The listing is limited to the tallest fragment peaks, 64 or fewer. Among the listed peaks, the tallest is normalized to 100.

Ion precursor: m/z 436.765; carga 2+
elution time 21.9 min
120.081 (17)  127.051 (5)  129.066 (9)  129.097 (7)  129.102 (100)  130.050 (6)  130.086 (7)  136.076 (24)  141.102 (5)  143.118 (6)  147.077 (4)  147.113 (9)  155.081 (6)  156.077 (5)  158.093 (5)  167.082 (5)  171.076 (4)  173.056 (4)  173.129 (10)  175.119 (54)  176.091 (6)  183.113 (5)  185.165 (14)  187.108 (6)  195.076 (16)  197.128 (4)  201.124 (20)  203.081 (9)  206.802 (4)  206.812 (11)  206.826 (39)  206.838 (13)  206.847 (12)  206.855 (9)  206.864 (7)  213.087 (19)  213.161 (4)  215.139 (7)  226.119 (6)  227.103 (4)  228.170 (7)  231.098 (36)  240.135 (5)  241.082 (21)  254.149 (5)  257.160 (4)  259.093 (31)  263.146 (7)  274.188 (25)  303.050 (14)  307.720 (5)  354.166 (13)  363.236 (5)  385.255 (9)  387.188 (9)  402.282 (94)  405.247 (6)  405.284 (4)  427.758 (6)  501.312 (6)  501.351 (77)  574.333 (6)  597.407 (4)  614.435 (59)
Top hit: EELVKVR 99%
Modifications: none; Elemental formula: C38H69N11O12; Share of listed intensity explained: 49%; Backbone bonds with an ion: 5 of 6; Protein match: Myosin-9 (MYH9, P35579); Protein positions: 852-858; Protein's organism: Homo sapiens
Explained peaks: y1 = 175.119, y2 = 274.188, y3 = 402.282, y4 = 501.351, y5 = 614.435, y5^2+ = 307.720, b2 = 259.093, y1-NH3 = 158.093, y2-NH3 = 257.160, y3-NH3 = 385.255, y5-NH3 = 597.407, y6-H2O^2+ = 363.236, b2-H2O = 241.082, b3-H2O = 354.166, a2 = 231.098, prec-H2O^2+ = 427.758, internal LV-CO = 185.165, internal LV = 213.161, internal VK = 228.170

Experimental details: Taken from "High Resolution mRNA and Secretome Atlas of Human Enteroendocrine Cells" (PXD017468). Sample: Homo sapiens. Recorded for this sample: material: organoid conditioned medium; treatment: forskolin; dose: 10 µM; time: 24 h secretion after 5 days differentiation; extract: 10 kDa filtrate, endogenous peptides. The proteins underwent trypsin digestion. The instrument in this experiment was Q Exactive HF; ions were fragmented by HCD.